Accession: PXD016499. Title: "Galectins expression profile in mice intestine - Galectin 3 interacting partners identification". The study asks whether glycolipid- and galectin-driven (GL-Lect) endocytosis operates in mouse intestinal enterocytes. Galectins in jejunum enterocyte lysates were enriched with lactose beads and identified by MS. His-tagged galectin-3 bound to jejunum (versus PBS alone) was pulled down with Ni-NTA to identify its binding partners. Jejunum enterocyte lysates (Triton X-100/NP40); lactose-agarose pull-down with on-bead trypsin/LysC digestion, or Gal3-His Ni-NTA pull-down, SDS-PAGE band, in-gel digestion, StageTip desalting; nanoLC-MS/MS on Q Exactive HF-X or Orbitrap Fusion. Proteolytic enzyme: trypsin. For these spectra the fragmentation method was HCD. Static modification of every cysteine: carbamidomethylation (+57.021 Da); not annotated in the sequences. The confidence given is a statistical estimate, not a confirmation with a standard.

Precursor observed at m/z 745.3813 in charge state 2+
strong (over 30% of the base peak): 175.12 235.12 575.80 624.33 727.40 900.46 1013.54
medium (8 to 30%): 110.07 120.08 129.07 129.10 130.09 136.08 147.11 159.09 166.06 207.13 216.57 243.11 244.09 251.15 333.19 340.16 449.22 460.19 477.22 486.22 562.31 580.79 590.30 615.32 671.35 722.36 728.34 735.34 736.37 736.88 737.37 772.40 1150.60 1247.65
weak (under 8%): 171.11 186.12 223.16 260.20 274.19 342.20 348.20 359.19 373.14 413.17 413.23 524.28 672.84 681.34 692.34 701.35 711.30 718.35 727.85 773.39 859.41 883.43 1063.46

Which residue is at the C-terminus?
It is arginine (R).

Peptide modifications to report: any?
Nope.

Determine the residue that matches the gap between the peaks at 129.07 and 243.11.
The residue mass of asparagine (N) is 114.04, which matches the gap of 114.04.

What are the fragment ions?
110.07 is imm H, 120.08 is imm F, 129.07 is b2, 175.12 is y1, 207.13 is int. PH-CO, 223.16 is int. HL-CO, 235.12 is int. PH, 243.11 is b3, 251.15 is int. HL, 340.16 is b4, 348.20 is int. PHL, 449.22 is a5, 460.19 is b5-NH3, 477.22 is b5, 524.28 is y4, 562.31 is a6, 575.80 is y9²⁺, 590.30 is b6, 615.32 is y10-H2O²⁺, 624.33 is y10²⁺, 671.35 is y5, 672.84 is y11-NH3²⁺, 736.37 is parent-H2O²⁺, 772.40 is y6, 883.43 is y7-NH3, 900.46 is y7, 1013.54 is y8, 1150.60 is y9, 1247.65 is y10

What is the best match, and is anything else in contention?
GANPHLQTFTFTR - 99%